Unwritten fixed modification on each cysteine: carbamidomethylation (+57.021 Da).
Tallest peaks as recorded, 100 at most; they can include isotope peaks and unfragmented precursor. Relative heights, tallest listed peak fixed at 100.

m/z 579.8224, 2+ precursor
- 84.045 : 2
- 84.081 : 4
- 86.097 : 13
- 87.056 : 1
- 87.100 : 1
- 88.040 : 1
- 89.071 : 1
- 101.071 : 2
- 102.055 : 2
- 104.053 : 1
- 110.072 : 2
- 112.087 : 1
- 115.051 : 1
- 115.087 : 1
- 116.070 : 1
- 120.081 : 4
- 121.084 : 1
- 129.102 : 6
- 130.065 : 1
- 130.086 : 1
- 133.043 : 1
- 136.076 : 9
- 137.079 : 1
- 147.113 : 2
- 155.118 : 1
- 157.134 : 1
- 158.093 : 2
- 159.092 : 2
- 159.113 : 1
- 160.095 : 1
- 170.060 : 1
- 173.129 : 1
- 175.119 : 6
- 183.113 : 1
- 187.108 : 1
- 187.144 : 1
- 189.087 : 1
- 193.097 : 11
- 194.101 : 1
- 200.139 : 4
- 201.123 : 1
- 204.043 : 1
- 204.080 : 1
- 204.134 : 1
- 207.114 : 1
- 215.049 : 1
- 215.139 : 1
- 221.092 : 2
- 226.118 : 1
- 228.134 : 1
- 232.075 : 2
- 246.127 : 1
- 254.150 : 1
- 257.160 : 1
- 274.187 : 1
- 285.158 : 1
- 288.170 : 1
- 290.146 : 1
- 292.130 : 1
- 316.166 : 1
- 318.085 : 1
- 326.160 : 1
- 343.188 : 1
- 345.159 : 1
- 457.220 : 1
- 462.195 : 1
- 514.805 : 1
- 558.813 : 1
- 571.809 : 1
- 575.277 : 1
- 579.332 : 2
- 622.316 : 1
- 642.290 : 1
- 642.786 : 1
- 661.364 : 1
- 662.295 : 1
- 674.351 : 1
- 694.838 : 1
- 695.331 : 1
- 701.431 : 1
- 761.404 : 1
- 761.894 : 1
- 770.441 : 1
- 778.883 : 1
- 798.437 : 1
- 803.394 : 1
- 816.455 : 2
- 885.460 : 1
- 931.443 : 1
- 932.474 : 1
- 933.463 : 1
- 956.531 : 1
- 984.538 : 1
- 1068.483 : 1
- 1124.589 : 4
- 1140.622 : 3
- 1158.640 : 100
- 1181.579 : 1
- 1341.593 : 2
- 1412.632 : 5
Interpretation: WRDNLLSVR [90%]
Modified residues: none | Elemental formula: C51H83N17O14 | Calculated monoisotopic mass: 1157.6305 Da | Precursor mass error: -0.3 ppm | Intensity explained: 55% | Bond coverage: 5 of 8 | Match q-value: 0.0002 | Protein: Eukaryotic translation initiation factor 3 subunit M (v1g192238, A7SPX9) | Protein's organism: Nematostella vectensis | Order not fixed by the main ion series: W1-R2, N4-L6
Annotated peaks: 86.10 -> Imm-L/I; 87.06 -> Imm-N; 87.10 -> Imm-L/I M+1; 88.04 -> Imm-D; 112.09 -> Imm-R-NH3; 158.09 -> y1-NH3; 159.09 -> Imm-W; 160.10 -> Imm-W M+1; 175.12 -> y1; 257.16 -> y2-NH3; 274.19 -> y2; 326.16 -> b2-NH3; 343.19 -> b2; 701.43 -> y6; 798.44 -> b6; 816.46 -> y7; 885.46 -> b7; 956.53 -> a8; 984.54 -> b8; 1158.64 -> precursor

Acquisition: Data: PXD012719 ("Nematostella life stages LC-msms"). The sample was sourced from Nematostella vectensis. The protease used was trypsin. Which instrument? Q Exactive. Fragments with a clear isotope pattern were recalculated as singly charged ions.